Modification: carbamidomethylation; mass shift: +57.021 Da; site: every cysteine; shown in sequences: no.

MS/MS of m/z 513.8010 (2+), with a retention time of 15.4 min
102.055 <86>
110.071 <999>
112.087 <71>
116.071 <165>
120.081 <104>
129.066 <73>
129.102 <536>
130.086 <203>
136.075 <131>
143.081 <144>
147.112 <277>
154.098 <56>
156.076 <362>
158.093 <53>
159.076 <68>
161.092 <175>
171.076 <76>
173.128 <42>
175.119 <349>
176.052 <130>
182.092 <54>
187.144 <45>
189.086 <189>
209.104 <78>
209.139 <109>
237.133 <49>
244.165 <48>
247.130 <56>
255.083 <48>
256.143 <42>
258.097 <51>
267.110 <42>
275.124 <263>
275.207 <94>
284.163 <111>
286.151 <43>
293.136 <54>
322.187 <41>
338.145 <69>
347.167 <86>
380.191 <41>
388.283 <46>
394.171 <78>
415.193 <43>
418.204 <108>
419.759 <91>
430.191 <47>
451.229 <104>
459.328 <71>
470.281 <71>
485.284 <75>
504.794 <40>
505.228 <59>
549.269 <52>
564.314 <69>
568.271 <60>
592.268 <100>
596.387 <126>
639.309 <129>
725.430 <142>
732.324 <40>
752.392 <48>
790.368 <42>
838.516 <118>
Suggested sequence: STLEHALKK, 0.99
Elemental formula: C45H79N13O14; Theoretical neutral mass: 1025.5869 Da; Precursor error: +0.5 ppm; Matched intensity: 54%; Backbone bonds with an ion: 8 of 8; Source protein: Outer envelope pore protein 16-1, chloroplastic (OEP161, Q9ZV24)
What each peak is: 102.055 immonium E; 110.071 immonium H; 129.102 y1-18; 130.086 y1-17; 147.112 y1; 161.092 a2; 171.076 b2-18; 189.086 b2; 209.104 HA internal; 267.110 EH internal; 275.207 y2; 284.163 b3-18; 322.187 HAL internal; 338.145 EHA internal; 380.191 LEH internal; 419.759 y7^2; 451.229 LEHA internal; 459.328 y4; 470.281 y8^2; 504.794 p-18^2; 568.271 b5; 596.387 y5; 639.309 b6; 725.430 y6; 752.392 b7; 838.516 y7

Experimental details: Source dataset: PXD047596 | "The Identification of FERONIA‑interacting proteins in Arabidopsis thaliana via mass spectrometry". Sample from Arabidopsis thaliana. Immunoprecipitated proteins on beads denatured in GdmCl, filter-aided trypsin digestion, C18 StageTip desalting; nanoLC C18 90 min gradient, Orbitrap data-dependent top-20 HCD MS/MS. The proteins underwent trypsin digestion. Spectra were recorded on Q Exactive HF-X using HCD fragmentation.